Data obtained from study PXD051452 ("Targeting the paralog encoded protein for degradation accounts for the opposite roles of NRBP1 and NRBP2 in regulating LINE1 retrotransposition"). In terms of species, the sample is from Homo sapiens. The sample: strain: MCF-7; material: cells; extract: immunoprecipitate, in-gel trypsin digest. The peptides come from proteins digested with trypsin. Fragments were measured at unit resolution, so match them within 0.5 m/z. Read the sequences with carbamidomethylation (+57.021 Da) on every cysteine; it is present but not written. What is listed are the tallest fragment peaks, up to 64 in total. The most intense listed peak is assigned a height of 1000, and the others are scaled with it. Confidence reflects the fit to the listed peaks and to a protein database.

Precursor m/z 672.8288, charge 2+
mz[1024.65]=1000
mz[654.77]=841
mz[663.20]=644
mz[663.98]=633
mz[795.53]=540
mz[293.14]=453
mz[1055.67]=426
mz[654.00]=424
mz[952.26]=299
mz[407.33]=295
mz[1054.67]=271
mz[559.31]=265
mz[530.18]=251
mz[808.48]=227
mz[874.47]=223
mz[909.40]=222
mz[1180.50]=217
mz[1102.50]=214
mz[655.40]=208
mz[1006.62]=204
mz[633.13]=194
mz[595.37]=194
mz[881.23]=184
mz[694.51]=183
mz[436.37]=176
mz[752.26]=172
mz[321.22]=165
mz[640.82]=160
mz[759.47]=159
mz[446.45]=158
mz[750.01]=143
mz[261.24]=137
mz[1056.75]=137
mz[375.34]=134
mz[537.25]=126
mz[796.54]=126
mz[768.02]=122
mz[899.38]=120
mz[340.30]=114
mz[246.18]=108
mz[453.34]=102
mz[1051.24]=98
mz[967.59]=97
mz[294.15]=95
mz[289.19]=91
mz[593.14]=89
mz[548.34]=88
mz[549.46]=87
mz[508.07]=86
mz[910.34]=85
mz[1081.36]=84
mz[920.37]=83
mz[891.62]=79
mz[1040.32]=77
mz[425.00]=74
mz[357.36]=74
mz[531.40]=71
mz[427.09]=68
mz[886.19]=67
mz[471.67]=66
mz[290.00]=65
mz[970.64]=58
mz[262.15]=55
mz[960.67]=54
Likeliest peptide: [+26.0157]-FFDTNTSVLM[+15.9949]K [fairly high, 85%]
Modified residues: an acetaldehyde adduct on the N-terminus and oxidation on M10
Share of listed intensity explained: 23%
Backbone bonds with an ion: 5 of 10
Organism: Homo sapiens
Assigned peaks: {"293.14": "a2", "321.22": "b2", "407.33": "y3", "436.37": "b3", "537.25": "b4", "694.51": "y6", "808.48": "y7", "891.62": "y8-H2O", "1006.62": "y9-H2O", "1024.65": "y9"}